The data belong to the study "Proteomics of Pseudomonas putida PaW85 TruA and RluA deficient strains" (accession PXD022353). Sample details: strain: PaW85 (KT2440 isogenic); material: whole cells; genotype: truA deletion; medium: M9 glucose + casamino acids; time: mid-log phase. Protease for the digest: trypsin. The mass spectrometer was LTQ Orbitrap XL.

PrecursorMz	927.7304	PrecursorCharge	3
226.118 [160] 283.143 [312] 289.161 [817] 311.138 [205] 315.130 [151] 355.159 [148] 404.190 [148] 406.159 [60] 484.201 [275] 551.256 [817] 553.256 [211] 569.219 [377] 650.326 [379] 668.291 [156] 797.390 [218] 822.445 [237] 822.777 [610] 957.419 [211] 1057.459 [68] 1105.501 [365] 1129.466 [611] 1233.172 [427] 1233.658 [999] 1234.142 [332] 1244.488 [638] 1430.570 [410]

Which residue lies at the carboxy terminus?
R, that is, arginine.

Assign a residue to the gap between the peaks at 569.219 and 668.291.
With a residue mass of 99.068, valine (V) matches the gap of 99.072.

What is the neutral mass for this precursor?
The calculation (m/z − 1.00728) × 3 returns 2780.169 Da.

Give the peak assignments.
y2 +NR 289.16 | y3 +D 404.19 | y4 +F 551.26 | y5 +V 650.33 | y6 +F 797.39 | y7 +C[+57.0215] 957.42 | y9 +GD 1129.47 | y10 +D 1244.49 | y11 +W 1430.57 | y17^2+ 1057.46 | b2 +YF 311.14 | b4 +EE 569.22 | b5 +V 668.29 | a2 283.14 | PQ internal 226.12 | PQE internal 355.16 | FEE internal 406.16 | PQEE internal 484.20

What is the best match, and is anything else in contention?
YFEEVPQEESLWDGDC[+57.0215]FVFDNR
Match confidence: confident

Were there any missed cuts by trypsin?
No missed sites.

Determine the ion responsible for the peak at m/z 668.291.
The annotation at m/z 668.291 is b5, which stands for the first 5 residues (YFEEV), charge 1+.